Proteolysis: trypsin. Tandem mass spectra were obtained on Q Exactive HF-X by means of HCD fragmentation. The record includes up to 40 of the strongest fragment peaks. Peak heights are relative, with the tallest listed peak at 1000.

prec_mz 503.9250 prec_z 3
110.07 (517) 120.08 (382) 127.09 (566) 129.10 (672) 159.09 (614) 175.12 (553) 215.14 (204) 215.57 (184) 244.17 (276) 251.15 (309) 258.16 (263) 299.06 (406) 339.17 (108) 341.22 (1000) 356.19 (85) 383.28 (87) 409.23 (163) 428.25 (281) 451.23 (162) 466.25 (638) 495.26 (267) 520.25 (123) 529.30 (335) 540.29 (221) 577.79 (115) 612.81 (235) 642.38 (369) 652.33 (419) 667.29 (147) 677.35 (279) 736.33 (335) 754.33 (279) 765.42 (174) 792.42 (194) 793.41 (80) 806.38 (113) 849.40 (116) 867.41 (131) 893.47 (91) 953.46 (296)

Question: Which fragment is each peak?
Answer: 175.12 is y1 +R; 540.29 is y4 +HVE; 677.35 is y5 +H; 339.17 is y5++; 806.38 is y6 +E; 953.46 is y7 +F; 612.81 is y10++ +ATV; 258.16 is a2; 110.07 is imm H; 120.08 is imm F; 159.09 is imm W

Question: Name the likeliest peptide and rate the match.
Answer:
#1 VWATVFEHHVER, confident, 99%
Another precursor seems to contribute: HLAESESLLTSPPK (3+, m/z 503.60): 244.17 is y2; 251.15 is b2; 341.22 is y3; 428.25 is y4; 451.23 is b4; 529.30 is y5; 642.38 is y6; 754.33 is b7